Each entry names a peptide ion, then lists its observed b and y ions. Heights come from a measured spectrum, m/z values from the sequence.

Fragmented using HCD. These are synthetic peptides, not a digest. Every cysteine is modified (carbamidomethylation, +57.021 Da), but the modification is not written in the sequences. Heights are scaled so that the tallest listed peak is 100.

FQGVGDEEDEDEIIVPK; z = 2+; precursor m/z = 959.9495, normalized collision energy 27
147.113 6 y1
244.166 100 y2
276.134 46 b2
333.156 43 b3
343.234 35 y3
432.224 16 b4
456.318 11 y4
569.402 5 y5
604.273 4 b6
698.445 4 y6
733.315 3 b7
793.875 3 y14++
822.386 19 y15++
886.415 6 y16++
977.385 4 b9
1057.541 11 y9
1186.584 11 y10
1221.454 3 b11
1350.497 4 b12
1430.653 9 y12
1463.581 8 b13
1487.675 47 y13
1576.665 6 b14
1586.743 6 y14
1643.765 25 y15
1675.733 7 b15

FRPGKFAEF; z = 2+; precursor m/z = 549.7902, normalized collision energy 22
166.086 14 y1
295.129 9 y2
304.177 43 b2
366.166 4 y3
402.729 8 b7++
458.251 18 b4
467.251 100 b8++
476.256 30 y8++
513.234 5 y4
586.346 17 b5
733.414 14 b6
795.404 42 y7
804.452 27 b7
933.494 7 b8
951.505 3 y8

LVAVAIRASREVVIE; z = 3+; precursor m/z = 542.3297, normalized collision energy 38
148.060 45 y1
213.160 15 b2
261.145 12 y2
284.197 6 b3
583.854 3 b11++
586.343 2 y10++
621.862 10 y11++
633.388 14 b12++
671.396 9 y12++
682.922 6 b13++
706.915 100 y13++
756.449 24 y14++
902.494 3 y8

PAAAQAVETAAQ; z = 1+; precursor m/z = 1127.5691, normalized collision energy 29
147.076 2 y1
169.097 5 b2
218.114 2 y2
240.134 20 b3
289.151 1 y3
311.171 33 b4
390.198 4 y4
439.230 57 b5
510.267 100 b6
519.241 3 y5
609.336 69 b7
618.309 3 y6
689.346 3 y7
738.378 47 b8
817.405 3 y8
839.426 29 b9
888.442 1 y9
910.463 26 b10
981.500 22 b11

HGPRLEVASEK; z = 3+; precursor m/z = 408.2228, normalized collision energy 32
147.113 67 y1
195.088 49 b2
224.624 11 b4++
276.155 9 y2
281.166 4 b5++
345.688 69 b6++
363.187 15 y3
388.213 1 y7++
395.222 68 b7++
430.741 100 b8++
434.225 15 y4
448.242 2 b4
474.257 53 b9++
514.790 21 y9++
533.293 8 y5
538.778 15 b10++
543.301 68 y10++
690.368 25 b6
775.420 3 y7
789.437 16 b7
860.474 17 b8
947.506 8 b9

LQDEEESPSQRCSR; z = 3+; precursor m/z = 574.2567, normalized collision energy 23
242.150 23 b2
357.177 2 b3
445.717 2 y7++
486.219 1 b4
489.233 6 y8++
553.754 6 y9++
618.275 7 y10++
682.797 10 y11++
740.310 100 y12++
744.305 1 b6
804.339 11 y13++

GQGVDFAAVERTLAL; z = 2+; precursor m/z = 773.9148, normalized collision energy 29
132.102 8 y1
186.087 67 b2
203.139 18 y2
243.109 59 b3
316.223 2 y3
342.177 21 b4
417.271 1 y4
457.204 11 b5
565.783 2 b11++
573.372 19 y5
604.273 7 b6
616.307 7 b12++
672.849 6 b13++
675.310 8 b7
702.414 43 y6
708.367 4 b14++
745.404 1 y14++
746.347 6 b8
801.483 48 y7
845.415 3 b9
872.520 88 y8
943.557 81 y9
974.458 2 b10
1090.625 49 y10
1130.559 5 b11
1205.652 100 y11
1231.607 7 b12
1304.721 9 y12
1344.691 8 b13
1361.742 39 y13
1415.728 2 b14

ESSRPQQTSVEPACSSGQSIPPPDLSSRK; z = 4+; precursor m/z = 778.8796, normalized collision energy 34
147.113 4 y1
217.082 7 b2
304.114 3 b3
401.725 7 y7++
407.196 7 b7++
450.251 23 y8++
457.720 3 b8++
460.215 6 b4
498.777 46 y9++
501.236 3 b9++
550.770 3 b10++
590.362 10 y5
685.326 10 b6
778.407 19 y15++
802.442 13 y7
813.385 6 b7
858.423 6 y16++
899.495 21 y8
914.433 7 b8
942.468 16 y18++
996.547 100 y9
1001.465 7 b9
1100.533 10 b10
1229.576 20 b11

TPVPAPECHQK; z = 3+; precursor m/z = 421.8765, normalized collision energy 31
147.113 12 y1
199.108 29 b2
275.171 5 y2
286.634 4 y4++
298.176 16 b3
395.229 3 b4
399.682 90 y6++
412.230 4 y3
435.200 18 y7++
466.266 9 b5
483.727 100 y8++
495.229 4 b9++
533.261 13 y9++
572.261 17 y4
701.304 9 y5
798.356 80 y6
869.393 14 y7
966.446 12 y8